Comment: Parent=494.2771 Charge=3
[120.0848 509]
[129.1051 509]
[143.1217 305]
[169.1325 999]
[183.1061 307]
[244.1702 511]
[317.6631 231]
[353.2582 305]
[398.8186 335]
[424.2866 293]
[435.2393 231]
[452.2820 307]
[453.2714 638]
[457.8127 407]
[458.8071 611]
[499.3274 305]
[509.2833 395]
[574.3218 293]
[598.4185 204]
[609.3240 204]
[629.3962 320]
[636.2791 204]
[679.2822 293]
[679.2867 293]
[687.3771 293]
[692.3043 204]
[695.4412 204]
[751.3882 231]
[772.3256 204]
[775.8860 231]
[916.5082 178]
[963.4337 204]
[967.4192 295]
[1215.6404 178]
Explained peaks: 244.1702 -> y2 +PK, 499.3274 -> y5 +VGV, 695.4412 -> y7 +PV
Best candidate: WLSDNGIPVVGVPK, probability 60%

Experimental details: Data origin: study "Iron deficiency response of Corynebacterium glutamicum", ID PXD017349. Derived from Corynebacterium glutamicum ATCC 13032. Sample conditions: strain: ATCC 13032; genotype: wild type; material: cells; medium: glucose minimal medium; time: late exponential phase; treatment: regular iron; dose: 36 µM iron. Enzyme used for proteolysis: trypsin. Acquisition instrument: TripleTOF 6600.